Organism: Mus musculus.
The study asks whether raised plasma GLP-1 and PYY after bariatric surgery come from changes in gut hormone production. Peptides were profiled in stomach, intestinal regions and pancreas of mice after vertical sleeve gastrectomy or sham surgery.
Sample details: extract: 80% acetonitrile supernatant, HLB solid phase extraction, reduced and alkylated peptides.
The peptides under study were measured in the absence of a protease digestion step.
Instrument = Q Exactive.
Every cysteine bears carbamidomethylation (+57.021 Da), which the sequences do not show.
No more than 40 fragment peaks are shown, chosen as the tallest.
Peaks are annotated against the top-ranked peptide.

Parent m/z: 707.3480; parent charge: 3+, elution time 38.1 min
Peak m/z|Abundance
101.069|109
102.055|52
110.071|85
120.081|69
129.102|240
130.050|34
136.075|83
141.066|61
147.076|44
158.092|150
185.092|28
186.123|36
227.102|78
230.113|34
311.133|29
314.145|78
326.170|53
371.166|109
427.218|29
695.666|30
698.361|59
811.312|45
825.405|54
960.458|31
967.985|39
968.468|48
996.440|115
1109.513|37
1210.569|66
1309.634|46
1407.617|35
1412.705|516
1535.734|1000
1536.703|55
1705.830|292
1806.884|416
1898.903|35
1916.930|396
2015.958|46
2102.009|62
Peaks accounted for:
y7	811.312
y9	996.440
y10	1109.513
y11	1210.569
y12	1309.634
y14	1535.734
y16	1705.830
y17	1806.884
y18(2+)	967.985
b3	314.145
y1-H2O	129.102
y4-H2O(2+)	230.113
y18-H2O	1916.930
a2	158.092
internal GK	186.123
internal PE	227.102
internal PEV	326.170
internal PEVT	427.218
Imm-Q	101.069
Imm-E	102.055
Interpretation: NAQTGLPEVTIGKCSSNTDK
Reliability: high
Competing matches: n/a
Theoretical neutral mass: 2119.0215 Da
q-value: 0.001
Protein match: BPI fold-containing family A member 2 (Bpifa2, P07743)
Protein's organism: Mus musculus
Precursor neutral mass: 2119.022 Da
Stretches of unproven order: N1-A2, G5-L6, P7-E8, G12-K13, C14-K20